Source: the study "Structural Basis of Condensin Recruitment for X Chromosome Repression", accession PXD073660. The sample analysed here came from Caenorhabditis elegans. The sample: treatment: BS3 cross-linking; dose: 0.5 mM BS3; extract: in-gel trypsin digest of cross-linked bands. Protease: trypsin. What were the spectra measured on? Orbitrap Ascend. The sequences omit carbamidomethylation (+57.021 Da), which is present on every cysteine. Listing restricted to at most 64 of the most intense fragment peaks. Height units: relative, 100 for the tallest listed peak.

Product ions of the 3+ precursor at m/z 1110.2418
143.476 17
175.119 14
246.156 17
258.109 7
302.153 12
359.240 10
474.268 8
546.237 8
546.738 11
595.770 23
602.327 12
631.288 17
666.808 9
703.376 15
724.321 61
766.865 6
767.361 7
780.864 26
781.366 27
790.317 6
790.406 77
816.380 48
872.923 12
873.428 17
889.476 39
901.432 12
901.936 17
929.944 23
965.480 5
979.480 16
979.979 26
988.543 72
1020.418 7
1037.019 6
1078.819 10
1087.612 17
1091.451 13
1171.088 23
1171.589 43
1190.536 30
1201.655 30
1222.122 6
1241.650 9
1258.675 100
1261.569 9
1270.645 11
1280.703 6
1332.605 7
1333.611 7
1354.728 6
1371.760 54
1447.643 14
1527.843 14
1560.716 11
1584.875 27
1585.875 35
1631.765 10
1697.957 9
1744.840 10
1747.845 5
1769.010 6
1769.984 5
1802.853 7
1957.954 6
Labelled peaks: y(1) 175.119; y(2) 246.156; y(3) 359.240; y(4) 474.268; y(5) 602.327; y(6) 703.376; y(7) 790.406; y(8) 889.476; y(9) 988.543; y(10) 1087.612; y(11) 1201.655; y(12) 1258.675; y(13) 1371.760; y(15) 1527.843; y(16) 1584.875; y(17) 1697.957; b(2) 302.153; b(9)²⁺ 546.237; b(10) 1190.536; b(10)²⁺ 595.770; b(11) 1261.569; b(11)²⁺ 631.288; b(12) 1332.605; b(12)²⁺ 666.808; b(13) 1447.643; b(13)²⁺ 724.321; b(14) 1560.716; b(14)²⁺ 780.864; b(15) 1631.765; b(15)²⁺ 816.380; b(16) 1744.840; b(16)²⁺ 872.923; b(17)²⁺ 901.432; b(18)²⁺ 929.944; b(19) 1957.954; b(19)²⁺ 979.480; b(23)²⁺ 1171.088; y(12)-NH3 1241.650; y(13)-NH3 1354.728; int. EQ 258.109; b(9)²⁺ iso1 546.738; b(14)²⁺ iso1 781.366; b(16)²⁺ iso1 873.428; b(17)²⁺ iso1 901.936; b(19)²⁺ iso1 979.979; b(23)²⁺ iso1 1171.589; b(12) iso1 1333.611; y(16) iso1 1585.875
Top hit: [+26.0157]-M[+15.9949]KPGCEQFAVAADIALGGVLGNVVVSTQDIAR
Assignment confidence: 0.35
Alternative assignments: none
Neutral mass: 3327.704 Da